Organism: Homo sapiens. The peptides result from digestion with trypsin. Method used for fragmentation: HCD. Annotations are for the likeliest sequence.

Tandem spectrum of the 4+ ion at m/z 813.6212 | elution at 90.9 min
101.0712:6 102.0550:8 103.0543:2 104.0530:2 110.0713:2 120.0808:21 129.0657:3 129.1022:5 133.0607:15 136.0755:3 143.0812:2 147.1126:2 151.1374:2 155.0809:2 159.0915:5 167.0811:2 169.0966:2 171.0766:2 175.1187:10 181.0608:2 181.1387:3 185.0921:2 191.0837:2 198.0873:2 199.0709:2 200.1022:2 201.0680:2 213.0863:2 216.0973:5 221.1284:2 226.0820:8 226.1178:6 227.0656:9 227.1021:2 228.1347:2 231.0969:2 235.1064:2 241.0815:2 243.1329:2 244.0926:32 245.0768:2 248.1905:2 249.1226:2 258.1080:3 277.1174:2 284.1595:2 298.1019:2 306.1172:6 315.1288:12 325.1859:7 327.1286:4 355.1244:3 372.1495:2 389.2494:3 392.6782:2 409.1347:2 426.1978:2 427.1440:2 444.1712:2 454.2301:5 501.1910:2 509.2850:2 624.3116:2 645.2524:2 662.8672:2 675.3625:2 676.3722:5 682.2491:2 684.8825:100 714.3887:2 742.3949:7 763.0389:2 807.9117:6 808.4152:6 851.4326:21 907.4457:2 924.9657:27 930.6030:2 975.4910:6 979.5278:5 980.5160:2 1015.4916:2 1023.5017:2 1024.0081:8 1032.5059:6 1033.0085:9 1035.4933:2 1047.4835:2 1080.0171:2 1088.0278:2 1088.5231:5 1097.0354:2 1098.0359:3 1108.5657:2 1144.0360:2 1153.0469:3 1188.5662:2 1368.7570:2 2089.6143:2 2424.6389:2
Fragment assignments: imm. Q 101.0712 | imm. E 102.0550 | imm. M 104.0530 | imm. F 120.0808 | internal GA 129.0657 | y1 175.1187 | internal DP-CO 185.0921 | internal QA 200.1022 | internal DP 213.0863 | a2 216.0973 | internal TF-CO 221.1284 | b2-H2O 226.0820 | internal PQ 226.1178 | b2-NH3 227.0656 | internal QV 228.1347 | internal ET 231.0969 | internal FS 235.1064 | internal LE 243.1329 | b2 244.0926 | internal ED 245.0768 | internal TF 249.1226 | internal QE 258.1080 | b3-NH3 298.1019 | b3 315.1288 | internal QEN 372.1495 | y3 389.2494 | b4-NH3 427.1440 | b4 444.1712 | internal DPQL 454.2301 | y11-NH3++ 676.3722 | y11++ 684.8825 | y12++ 742.3949 | y13++ 807.9117 | y13++ isotope 808.4152 | y14++ 851.4326 | y15++ 924.9657 | y16++ 975.4910 | y17-H2O++ 1023.5017 | y17-H2O++ isotope 1024.0081 | y17++ 1032.5059 | y17++ isotope 1033.0085 | y18-H2O++ 1088.0278 | y18-NH3++ 1088.5231 | y18++ 1097.0354 | y11 1368.7570
ID: DQAENEDGAQENTFSMDPQLERQVETIR picked at isotope +1
Probability correct: 90%
Modifications: none
Elemental formula: C132H208N40O54S
Theoretical neutral mass: 3249.4480 Da
Explained intensity: 73%
Species: Homo sapiens
Observed mass: 3250.456 Da (M+1 peak)
Order taken from the database: D1-Q2, N5-Q10, P18-E25, T26-I27